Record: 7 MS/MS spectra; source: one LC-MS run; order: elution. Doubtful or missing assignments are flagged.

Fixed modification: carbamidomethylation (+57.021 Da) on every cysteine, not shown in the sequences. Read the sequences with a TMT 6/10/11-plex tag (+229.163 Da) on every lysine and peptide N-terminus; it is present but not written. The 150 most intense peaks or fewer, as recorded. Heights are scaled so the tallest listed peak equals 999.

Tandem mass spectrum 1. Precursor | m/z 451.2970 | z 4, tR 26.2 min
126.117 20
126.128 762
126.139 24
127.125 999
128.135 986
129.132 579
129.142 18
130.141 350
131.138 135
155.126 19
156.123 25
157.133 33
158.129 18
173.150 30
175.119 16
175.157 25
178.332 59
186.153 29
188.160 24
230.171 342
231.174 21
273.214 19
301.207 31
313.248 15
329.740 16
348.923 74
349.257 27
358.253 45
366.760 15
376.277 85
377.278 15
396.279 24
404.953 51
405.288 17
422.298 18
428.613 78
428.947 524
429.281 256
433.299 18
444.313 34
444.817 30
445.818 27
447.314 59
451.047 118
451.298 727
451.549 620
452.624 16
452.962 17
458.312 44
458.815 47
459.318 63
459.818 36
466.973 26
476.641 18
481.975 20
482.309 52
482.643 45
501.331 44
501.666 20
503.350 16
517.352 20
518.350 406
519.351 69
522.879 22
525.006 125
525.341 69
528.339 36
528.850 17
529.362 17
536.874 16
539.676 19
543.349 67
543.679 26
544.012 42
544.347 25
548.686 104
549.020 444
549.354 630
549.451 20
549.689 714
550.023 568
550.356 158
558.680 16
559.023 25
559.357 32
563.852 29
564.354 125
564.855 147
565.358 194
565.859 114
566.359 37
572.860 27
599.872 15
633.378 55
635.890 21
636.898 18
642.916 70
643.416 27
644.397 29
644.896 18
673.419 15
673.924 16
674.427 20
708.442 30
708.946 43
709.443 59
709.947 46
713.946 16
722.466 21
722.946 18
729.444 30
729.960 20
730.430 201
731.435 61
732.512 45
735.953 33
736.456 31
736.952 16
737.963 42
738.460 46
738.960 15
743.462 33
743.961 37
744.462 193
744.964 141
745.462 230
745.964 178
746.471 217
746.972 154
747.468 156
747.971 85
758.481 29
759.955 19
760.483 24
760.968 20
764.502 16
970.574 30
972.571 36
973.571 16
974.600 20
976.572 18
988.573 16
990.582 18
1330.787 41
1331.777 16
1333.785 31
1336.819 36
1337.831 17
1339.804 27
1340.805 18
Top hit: AKGKPDAAK (99%)
What each peak is: reporter ion at 127.125; reporter ion at 128.135; reporter ion at 126.128; prec++++ at 451.298; prec++++ 13C at 451.549; reporter ion at 129.132; b6+++ at 428.947; y3+ at 518.350; reporter ion at 130.141; cleaved tag at 230.171; b6+++ 13C at 429.281; y5+ at 730.430; reporter ion at 131.138; y1+ at 376.277; b6++ at 642.916; y3+ 13C at 519.351; y5+ 13C at 731.435; y2+ at 447.314; y4+ at 633.378; y8+++ at 501.331; b1+ at 301.207; y7-H2O++ at 563.852; b6++ 13C at 643.416; y7++ at 572.860; cleaved tag 13C at 231.174; reporter ion at 126.117; y8+++ 13C at 501.666; a1+ at 273.214; reporter ion at 129.142; b2++ at 329.740; b4++ at 536.874; y1+ 13C at 377.278

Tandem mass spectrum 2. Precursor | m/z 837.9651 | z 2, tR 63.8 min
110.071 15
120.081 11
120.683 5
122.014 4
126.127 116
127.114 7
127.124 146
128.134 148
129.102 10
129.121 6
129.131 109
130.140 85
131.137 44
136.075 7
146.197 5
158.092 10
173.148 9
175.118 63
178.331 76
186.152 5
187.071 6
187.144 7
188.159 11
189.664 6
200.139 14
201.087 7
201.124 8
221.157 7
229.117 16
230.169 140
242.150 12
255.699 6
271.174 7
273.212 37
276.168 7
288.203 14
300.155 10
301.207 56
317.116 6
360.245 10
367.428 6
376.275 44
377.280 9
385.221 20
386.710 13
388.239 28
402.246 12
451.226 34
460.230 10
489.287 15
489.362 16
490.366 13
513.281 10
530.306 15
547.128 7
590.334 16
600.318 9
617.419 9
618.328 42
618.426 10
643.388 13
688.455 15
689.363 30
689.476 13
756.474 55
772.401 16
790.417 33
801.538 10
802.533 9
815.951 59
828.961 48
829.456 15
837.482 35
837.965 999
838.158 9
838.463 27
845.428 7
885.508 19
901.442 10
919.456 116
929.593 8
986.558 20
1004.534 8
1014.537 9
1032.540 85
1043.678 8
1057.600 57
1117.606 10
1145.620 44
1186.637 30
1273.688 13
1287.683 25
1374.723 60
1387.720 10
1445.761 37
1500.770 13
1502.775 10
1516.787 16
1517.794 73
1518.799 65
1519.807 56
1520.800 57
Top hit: ASTEATELLQNIR (99%)
What each peak is: prec++ at 837.965; reporter ion at 128.134; reporter ion at 127.124; cleaved tag at 230.169; reporter ion at 126.127; b7+ at 919.456; reporter ion at 129.131; reporter ion at 130.140; b8+ at 1032.540; y1+ at 175.118; y12+ at 1374.723; y9+ at 1057.600; b1+ at 301.207; y6+ at 756.474; prec-H2O++ at 828.961; reporter ion at 131.137; b9+ at 1145.620; b4+ at 618.328; a1+ at 273.212; b6+ at 790.417; y10+ at 1186.637; b5+ at 689.363; b2+ at 388.239; prec++ 13C at 838.463; y11+ at 1287.683; y3-NH3+ at 385.221; y8+ at 986.558; y7+ at 885.508; a4+ at 590.334; b6-H2O+ at 772.401; prec-H2O++ 13C at 829.456; y4+ at 530.306; b3+ at 489.287; y2+ at 288.203; b10+ at 1273.688; y5+ at 643.388; y3+ at 402.246; internal LQ at 242.150; y4-NH3+ at 513.281; b7-H2O+ at 901.442; y1-NH3+ at 158.092; a2+ at 360.245; b11+ at 1387.720; b4-H2O+ at 600.318; b8-H2O+ at 1014.537; y2-NH3+ at 271.174; internal EA at 201.087

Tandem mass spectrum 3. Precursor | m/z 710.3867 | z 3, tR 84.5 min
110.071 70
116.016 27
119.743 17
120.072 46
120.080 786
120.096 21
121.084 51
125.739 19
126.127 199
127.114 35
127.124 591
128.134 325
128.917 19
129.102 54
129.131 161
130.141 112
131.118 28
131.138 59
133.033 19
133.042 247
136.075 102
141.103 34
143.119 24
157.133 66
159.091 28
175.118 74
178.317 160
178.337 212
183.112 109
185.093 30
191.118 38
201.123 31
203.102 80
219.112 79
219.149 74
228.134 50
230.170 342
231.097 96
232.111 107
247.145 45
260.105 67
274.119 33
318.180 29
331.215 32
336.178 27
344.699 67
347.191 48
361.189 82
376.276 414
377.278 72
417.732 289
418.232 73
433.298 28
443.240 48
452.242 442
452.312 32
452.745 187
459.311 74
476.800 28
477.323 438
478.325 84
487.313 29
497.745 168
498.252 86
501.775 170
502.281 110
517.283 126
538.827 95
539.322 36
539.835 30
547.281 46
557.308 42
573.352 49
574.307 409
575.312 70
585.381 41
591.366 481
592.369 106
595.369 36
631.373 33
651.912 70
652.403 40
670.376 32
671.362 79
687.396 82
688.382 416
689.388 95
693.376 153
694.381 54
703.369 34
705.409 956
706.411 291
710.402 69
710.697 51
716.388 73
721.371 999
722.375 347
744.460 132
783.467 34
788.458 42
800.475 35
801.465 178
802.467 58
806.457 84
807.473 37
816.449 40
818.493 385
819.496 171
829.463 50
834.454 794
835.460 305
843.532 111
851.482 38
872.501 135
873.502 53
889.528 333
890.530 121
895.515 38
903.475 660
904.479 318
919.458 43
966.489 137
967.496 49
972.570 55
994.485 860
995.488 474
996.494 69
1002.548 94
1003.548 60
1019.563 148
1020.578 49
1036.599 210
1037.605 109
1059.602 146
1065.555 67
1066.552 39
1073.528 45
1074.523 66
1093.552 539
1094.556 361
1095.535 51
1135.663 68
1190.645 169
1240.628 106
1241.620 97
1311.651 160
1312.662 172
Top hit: TGEGFLCVFAINNTK (99%)
What each peak is: b5+ at 721.371; y4+ at 705.409; b7+ at 994.485; b6+ at 834.454; imm(F) at 120.080; reporter ion at 127.124; b8+ at 1093.552; y3+ at 591.366; b7+ 13C at 995.488; y2+ at 477.323; y4-NH3+ at 688.382; y1+ at 376.276; b4+ at 574.307; y5+ at 818.493; b8+ 13C at 1094.556; b5+ 13C at 722.375; cleaved tag at 230.170; y6+ at 889.528; reporter ion at 128.134; b6+ 13C at 835.460; y4+ 13C at 706.411; imm(C(cam)) at 133.042; y7+ at 1036.599; reporter ion at 126.127; y5-NH3+ at 801.465; b10+ 13C at 1312.662; y5+ 13C at 819.496; reporter ion at 129.131; b10+ at 1311.651; a5+ at 693.376; y7-NH3+ at 1019.563; a7+ at 966.489; y6-NH3+ at 872.501; b3+ at 517.283; y6+ 13C at 890.530; reporter ion at 130.141; y7+ 13C at 1037.605; internal CV-CO at 232.111; y3+ 13C at 592.369; b9+ at 1240.628; b9+ 13C at 1241.620; y4-NH3+ 13C at 689.388; a6+ at 806.457; y2+ 13C at 478.325; y4-H2O+ at 687.396; internal FA at 219.112; y2-H2O+ at 459.311; internal VF-CO at 219.149; y1+ 13C at 377.278; b4+ 13C at 575.312; b7+ 13C2 at 996.494; y8+ at 1135.663; a8+ at 1065.555; y4-NH3++ at 344.699; internal CV at 260.105; reporter ion at 131.138; y5-NH3+ 13C at 802.467; a5+ 13C at 694.381; y6-NH3+ 13C at 873.502; imm(F) 13C at 121.084; internal IN at 228.134; y3-H2O+ at 573.352; a7+ 13C at 967.496; internal VF at 247.145; b6-H2O+ at 816.449; a8+ 13C at 1066.552; internal FA-CO at 191.118; y5-H2O+ at 800.475; b1+ at 331.215; internal GFL at 318.180

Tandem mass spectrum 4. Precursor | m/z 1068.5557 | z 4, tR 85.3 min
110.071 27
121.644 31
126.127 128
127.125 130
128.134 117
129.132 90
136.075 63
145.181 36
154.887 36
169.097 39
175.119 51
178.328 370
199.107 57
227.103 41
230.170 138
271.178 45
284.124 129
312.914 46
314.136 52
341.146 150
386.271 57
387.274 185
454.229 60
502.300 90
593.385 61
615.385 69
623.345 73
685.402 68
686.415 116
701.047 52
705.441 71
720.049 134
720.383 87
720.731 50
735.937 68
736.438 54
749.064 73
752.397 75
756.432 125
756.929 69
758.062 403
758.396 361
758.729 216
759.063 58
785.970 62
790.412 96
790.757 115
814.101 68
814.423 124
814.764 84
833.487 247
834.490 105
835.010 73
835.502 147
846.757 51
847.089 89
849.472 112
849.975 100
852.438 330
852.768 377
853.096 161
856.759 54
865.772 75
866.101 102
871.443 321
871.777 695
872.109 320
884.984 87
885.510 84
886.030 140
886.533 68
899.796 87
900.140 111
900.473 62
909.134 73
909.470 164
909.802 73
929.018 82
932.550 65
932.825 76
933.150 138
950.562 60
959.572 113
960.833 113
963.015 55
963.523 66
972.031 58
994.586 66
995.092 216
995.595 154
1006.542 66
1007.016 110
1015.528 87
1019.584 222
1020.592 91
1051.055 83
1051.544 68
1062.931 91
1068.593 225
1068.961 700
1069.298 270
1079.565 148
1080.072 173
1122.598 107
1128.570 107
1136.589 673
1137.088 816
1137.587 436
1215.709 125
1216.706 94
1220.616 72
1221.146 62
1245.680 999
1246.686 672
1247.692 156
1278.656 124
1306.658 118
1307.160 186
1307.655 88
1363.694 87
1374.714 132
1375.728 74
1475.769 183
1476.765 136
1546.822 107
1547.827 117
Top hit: RPEAAKEEAAWASSSAGNPADGLATEPESVFALDVLR (99%)
What each peak is: y11+ at 1245.680; b18++ 13C at 1137.088; b22+++ 13C at 871.777; b18++ at 1136.589; y11+ 13C at 1246.686; b18++ 13C2 at 1137.587; b18+++ at 758.062; b21+++ 13C at 852.768; b18+++ 13C at 758.396; b21+++ at 852.438; b22+++ at 871.443; b22+++ 13C2 at 872.109; y7+ at 833.487; y9+ at 1019.584; b18+++ 13C2 at 758.729; b22++ 13C at 1307.160; y3+ at 387.274; y13+ at 1475.769; b17++ 13C at 1080.072; b23+++ 13C at 909.470; b21+++ 13C2 at 853.096; y11+ 13C2 at 1247.692; internal PADG at 341.146; b17++ at 1079.565; cleaved tag at 230.170; y13+ 13C at 1476.765; b17+++ at 720.049; y12+ at 1374.714; reporter ion at 127.125; internal PAD at 284.124; reporter ion at 126.127; b10++ at 756.432; b22++ at 1306.658; reporter ion at 128.134; y14+ 13C at 1547.827; y6+ at 686.415; b11++ at 849.472; b15-NH3++ at 1007.016; y14+ at 1546.822; y7+ 13C at 834.490; b11++ 13C at 849.975; b19+++ at 790.412; y9+ 13C at 1020.592; reporter ion at 129.132; y4+ at 502.300; b22++ 13C2 at 1307.655; b15++ at 1015.528; b12++ at 884.984; b17+++ 13C at 720.383; b16++ at 1051.055; b24+++ at 932.825; y12+ 13C at 1375.728; y11++ at 623.345; b23+++ 13C2 at 909.802; b23+++ at 909.134; b20++ at 1220.616; y5+ at 615.385; b10++ 13C at 756.929; b20+++ at 814.101; b8++ at 685.402; b14-H2O++ 13C at 963.523; b15-H2O++ at 1006.542; y8+ at 932.550; internal PADGL at 454.229; b18+++ 13C3 at 759.063; b14++ at 972.031; b1+ at 386.271; internal PE-CO at 199.107; b14-H2O++ at 963.015; internal PES at 314.136; b16+++ at 701.047; y1+ at 175.119; y2-NH3+ at 271.178; internal PE at 227.103; internal PA at 169.097

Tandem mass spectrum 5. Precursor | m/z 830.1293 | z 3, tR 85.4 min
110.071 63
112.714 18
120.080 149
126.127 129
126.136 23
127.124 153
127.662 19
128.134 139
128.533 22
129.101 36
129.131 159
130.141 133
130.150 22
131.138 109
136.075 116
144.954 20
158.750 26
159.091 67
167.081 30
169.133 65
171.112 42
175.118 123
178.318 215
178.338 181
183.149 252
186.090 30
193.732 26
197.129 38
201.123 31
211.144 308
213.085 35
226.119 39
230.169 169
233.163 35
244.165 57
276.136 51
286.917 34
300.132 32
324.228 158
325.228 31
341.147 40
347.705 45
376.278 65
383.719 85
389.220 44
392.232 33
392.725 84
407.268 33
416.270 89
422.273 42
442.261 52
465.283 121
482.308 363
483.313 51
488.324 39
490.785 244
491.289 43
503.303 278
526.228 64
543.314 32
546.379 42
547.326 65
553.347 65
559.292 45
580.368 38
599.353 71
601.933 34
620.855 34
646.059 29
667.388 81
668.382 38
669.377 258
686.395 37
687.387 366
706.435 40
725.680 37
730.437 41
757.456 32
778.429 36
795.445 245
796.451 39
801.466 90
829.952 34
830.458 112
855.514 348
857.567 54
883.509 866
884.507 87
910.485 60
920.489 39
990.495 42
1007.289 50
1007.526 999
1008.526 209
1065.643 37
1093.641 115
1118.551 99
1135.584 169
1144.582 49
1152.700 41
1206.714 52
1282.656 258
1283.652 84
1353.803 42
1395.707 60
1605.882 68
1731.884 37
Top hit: SVSPSPVPLLFQPDQNAPPIR (99%)
What each peak is: y9+ at 1007.526; b7+ at 883.509; b5+ at 687.387; y4+ at 482.308; a7+ at 855.514; internal PL at 211.144; b3+ at 503.303; b5-H2O+ at 669.377; y11+ at 1282.656; internal PL-CO at 183.149; y7+ at 795.445; y9+ 13C at 1008.526; cleaved tag at 230.169; y10+ at 1135.584; reporter ion at 129.131; internal PLL at 324.228; reporter ion at 127.124; imm(F) at 120.080; reporter ion at 128.134; reporter ion at 130.141; reporter ion at 126.127; y1+ at 175.118; y4-NH3+ at 465.283; b9+ at 1093.641; reporter ion at 131.138; y10-NH3+ at 1118.551; b2+ at 416.270; b7+ 13C at 884.507; y11+ 13C at 1283.652; y6+ at 667.388; internal PLLFQ at 599.353; y14+ at 1605.882; y5+ at 553.347; internal PV-CO at 169.133; internal PDQNA at 526.228; y8+ at 910.485; b10+ at 1206.714; y4+ 13C at 483.313; internal FQ at 276.136; y10-H2O++ at 559.292; internal LFQ at 389.220; b11+ at 1353.803; y9-NH3+ at 990.495; internal QPD at 341.147; internal QP at 226.119; y7+ 13C at 796.451; internal PV at 197.129; a9+ at 1065.643; y7-NH3+ at 778.429; internal PD at 213.085; internal PVPL at 407.268; internal PLL 13C at 325.228; reporter ion at 126.136

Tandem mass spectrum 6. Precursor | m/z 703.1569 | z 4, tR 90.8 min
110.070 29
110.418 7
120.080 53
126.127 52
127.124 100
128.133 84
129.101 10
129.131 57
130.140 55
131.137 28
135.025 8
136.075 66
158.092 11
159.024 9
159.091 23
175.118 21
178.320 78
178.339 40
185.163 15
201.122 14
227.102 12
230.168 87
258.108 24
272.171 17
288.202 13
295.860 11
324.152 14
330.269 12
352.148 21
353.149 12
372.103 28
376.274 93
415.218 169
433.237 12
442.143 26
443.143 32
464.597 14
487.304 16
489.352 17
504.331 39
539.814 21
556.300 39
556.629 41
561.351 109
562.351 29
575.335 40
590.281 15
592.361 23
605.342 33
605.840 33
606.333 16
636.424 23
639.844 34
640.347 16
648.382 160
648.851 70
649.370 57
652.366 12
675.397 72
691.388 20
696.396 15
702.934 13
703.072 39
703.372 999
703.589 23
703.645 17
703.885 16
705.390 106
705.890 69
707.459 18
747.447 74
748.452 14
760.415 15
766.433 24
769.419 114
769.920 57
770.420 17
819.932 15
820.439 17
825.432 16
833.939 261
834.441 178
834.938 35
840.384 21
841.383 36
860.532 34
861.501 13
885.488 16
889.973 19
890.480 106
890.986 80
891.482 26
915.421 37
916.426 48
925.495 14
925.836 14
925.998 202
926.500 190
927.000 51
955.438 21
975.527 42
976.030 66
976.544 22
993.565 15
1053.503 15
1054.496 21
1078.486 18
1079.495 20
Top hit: YVNKDMSIQELAVLVSGQK (99%)
What each peak is: b10++ at 833.939; b12++ at 925.998; b12++ 13C at 926.500; b10++ 13C at 834.441; y4+ at 648.382; b9++ at 769.419; y3+ at 561.351; b8++ at 705.390; b11++ at 890.480; reporter ion at 127.124; y1+ at 376.274; cleaved tag at 230.168; reporter ion at 128.133; b11++ 13C at 890.986; y5+ at 747.447; b7++ at 648.851; b8++ 13C at 705.890; imm(Y) at 136.075; b13++ 13C at 976.030; b9++ 13C at 769.920; reporter ion at 129.131; reporter ion at 130.140; reporter ion at 126.127; b12++ 13C2 at 927.000; b13++ at 975.527; y2+ at 504.331; b10++ 13C2 at 834.938; b7-H2O++ at 639.844; y6+ at 860.532; y3+ 13C at 562.351; reporter ion at 131.137; b11++ 13C2 at 891.482; internal QE at 258.108; b5++ at 539.814; b9++ 13C2 at 770.420; b10-NH3++ at 825.432; b7-H2O++ 13C at 640.347; y2-NH3+ at 487.304; b3+ at 606.333; b9-H2O++ at 760.415; internal SI at 201.122; y5+ 13C at 748.452

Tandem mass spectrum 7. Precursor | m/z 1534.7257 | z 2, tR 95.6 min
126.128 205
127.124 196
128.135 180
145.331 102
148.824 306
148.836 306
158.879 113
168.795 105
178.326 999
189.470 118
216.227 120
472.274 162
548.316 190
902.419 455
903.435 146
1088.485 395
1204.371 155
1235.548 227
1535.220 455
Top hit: QNWEDADFPILCQTCLGENPYIR (60%)
What each peak is: b5+ at 902.419; b7+ at 1088.485; b8+ at 1235.548; reporter ion at 126.128; reporter ion at 127.124; y4+ at 548.316; reporter ion at 128.135; b2+ at 472.274

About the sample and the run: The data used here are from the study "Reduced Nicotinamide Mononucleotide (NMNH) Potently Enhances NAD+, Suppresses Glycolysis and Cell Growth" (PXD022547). Derived from Homo sapiens. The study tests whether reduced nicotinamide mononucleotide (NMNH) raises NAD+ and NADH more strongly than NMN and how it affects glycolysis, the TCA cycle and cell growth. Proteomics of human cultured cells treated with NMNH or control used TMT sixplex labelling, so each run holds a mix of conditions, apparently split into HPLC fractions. Sample details: material: cultured cells. Digested with trypsin. Instrument: Orbitrap Fusion Lumos; fragmentation: HCD.